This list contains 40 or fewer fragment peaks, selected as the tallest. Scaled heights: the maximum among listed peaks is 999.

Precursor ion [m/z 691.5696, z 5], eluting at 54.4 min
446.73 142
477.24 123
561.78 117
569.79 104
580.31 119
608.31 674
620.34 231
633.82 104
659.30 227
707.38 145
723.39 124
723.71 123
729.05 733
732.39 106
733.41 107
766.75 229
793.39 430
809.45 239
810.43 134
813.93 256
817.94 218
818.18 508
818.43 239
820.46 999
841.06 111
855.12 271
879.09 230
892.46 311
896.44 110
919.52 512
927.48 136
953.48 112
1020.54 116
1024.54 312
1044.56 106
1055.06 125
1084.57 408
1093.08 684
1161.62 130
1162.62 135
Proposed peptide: GQPREPQVYTLPPSRDELTKNQVSLTC[Carbamidomethyl]LVK
Confidence: 90%
Next best: none close
Modifications: carbamidomethylation on C27
Elemental formula: C150H249N43O48S
Precursor error: +0.9 ppm
Observed mass: 3452.812 Da
Residues whose order the peaks leave open: G1-Q7, Y9-T10, P13-K20, N21-Q22, S24-L25, T26-K30
Fragment matches: 620.34 -> y(5), 820.46 -> y(7), 919.52 -> y(8), 1161.62 -> y(10), 1044.56 -> y(18)^2+, 1093.08 -> y(19)^2+, 729.05 -> y(19)^3+, 766.75 -> y(20)^3+, 793.39 -> b(7), 892.46 -> b(8), 446.73 -> b(8)^2+, 1084.57 -> y(19)-NH3^2+, 608.31 -> int(PREPQ), 707.38 -> int(PREPQV), 1162.62 -> y(10) isotope

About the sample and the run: Organism of origin: Homo sapiens. Sample details: material: urine; method: MStern blot, Q Exactive, 75 min gradient, DDA. Proteolysis was carried out with trypsin. Fragmentation by HCD.